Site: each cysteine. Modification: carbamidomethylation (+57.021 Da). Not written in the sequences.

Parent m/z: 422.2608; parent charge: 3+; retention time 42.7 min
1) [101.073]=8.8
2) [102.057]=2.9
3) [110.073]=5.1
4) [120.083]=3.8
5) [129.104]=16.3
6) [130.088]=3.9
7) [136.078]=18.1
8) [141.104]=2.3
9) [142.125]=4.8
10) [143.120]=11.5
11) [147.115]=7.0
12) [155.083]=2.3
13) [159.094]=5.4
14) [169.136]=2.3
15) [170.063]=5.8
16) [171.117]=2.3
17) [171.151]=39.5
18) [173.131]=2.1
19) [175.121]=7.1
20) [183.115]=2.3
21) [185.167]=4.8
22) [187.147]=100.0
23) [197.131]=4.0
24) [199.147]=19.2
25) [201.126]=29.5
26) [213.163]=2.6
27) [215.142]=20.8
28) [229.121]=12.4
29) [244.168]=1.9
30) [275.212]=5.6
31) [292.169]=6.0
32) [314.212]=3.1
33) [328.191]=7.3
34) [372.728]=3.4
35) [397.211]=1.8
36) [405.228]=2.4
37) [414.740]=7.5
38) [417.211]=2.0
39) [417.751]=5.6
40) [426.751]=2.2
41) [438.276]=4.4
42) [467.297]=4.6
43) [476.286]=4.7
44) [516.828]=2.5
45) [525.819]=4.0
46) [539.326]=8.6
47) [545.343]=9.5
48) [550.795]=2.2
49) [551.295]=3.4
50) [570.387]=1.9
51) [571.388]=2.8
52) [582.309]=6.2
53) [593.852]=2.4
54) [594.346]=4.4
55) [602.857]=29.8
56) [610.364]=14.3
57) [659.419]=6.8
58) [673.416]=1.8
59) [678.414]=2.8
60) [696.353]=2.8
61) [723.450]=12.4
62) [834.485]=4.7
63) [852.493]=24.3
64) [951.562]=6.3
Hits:
* TIVVEIATYKK (99%)
Chemical formula: C59H101N13O17
Mass error: +13.2 ppm
Share of listed intensity explained: 69%
Bond coverage: 9 of 10
Neutral mass: 1263.761 Da
Order not fixed by the main ion series: T1-I2
Explained peaks:
1) [101.073]=8.8 "unknown"
2) [102.057]=2.9 "imm E"
3) [110.073]=5.1 "unknown"
4) [120.083]=3.8 "unknown"
5) [129.104]=16.3 "y1-H2O"
6) [130.088]=3.9 "y1-NH3"
7) [136.078]=18.1 "imm Y"
8) [141.104]=2.3 "unknown"
9) [142.125]=4.8 "unknown"
10) [143.120]=11.5 "unknown"
11) [147.115]=7.0 "y1"
12) [155.083]=2.3 "unknown"
13) [159.094]=5.4 "unknown"
14) [169.136]=2.3 "unknown"
15) [170.063]=5.8 "unknown"
16) [171.117]=2.3 "unknown"
17) [171.151]=39.5 "int(VV-CO)"
18) [173.131]=2.1 "unknown"
19) [175.121]=7.1 "unknown"
20) [183.115]=2.3 "unknown"
21) [185.167]=4.8 "int(IV-CO)"
22) [187.147]=100.0 "a2"
23) [197.131]=4.0 "b2-H2O"
24) [199.147]=19.2 "int(VV)"
25) [201.126]=29.5 "int(VE-CO)"
26) [213.163]=2.6 "int(IV)"
27) [215.142]=20.8 "b2"
28) [229.121]=12.4 "int(VE)"
29) [244.168]=1.9 "unknown"
30) [275.212]=5.6 "y2"
31) [292.169]=6.0 "int(YK)"
32) [314.212]=3.1 "b3"
33) [328.191]=7.3 "int(VVE)"
34) [372.728]=3.4 "unknown"
35) [397.211]=1.8 "unknown"
36) [405.228]=2.4 "unknown"
37) [414.740]=7.5 "unknown"
38) [417.211]=2.0 "unknown"
39) [417.751]=5.6 "unknown"
40) [426.751]=2.2 "y7²⁺"
41) [438.276]=4.4 "y3"
42) [467.297]=4.6 "unknown"
43) [476.286]=4.7 "y8²⁺"
44) [516.828]=2.5 "unknown"
45) [525.819]=4.0 "y9²⁺"
46) [539.326]=8.6 "y4"
47) [545.343]=9.5 "unknown"
48) [550.795]=2.2 "unknown"
49) [551.295]=3.4 "unknown"
50) [570.387]=1.9 "unknown"
51) [571.388]=2.8 "unknown"
52) [582.309]=6.2 "unknown"
53) [593.852]=2.4 "unknown"
54) [594.346]=4.4 "unknown"
55) [602.857]=29.8 "unknown"
56) [610.364]=14.3 "y5"
57) [659.419]=6.8 "unknown"
58) [673.416]=1.8 "unknown"
59) [678.414]=2.8 "unknown"
60) [696.353]=2.8 "unknown"
61) [723.450]=12.4 "y6"
62) [834.485]=4.7 "y7-H2O"
63) [852.493]=24.3 "y7"
64) [951.562]=6.3 "y8"

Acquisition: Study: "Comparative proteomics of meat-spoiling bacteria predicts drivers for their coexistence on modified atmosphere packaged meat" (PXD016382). Sample details: material: bacterial cells; medium: meat simulation medium; time: exponential growth phase. Protein digestion was performed with trypsin. The spectra come from Q Exactive HF-X, and fragmentation was by HCD.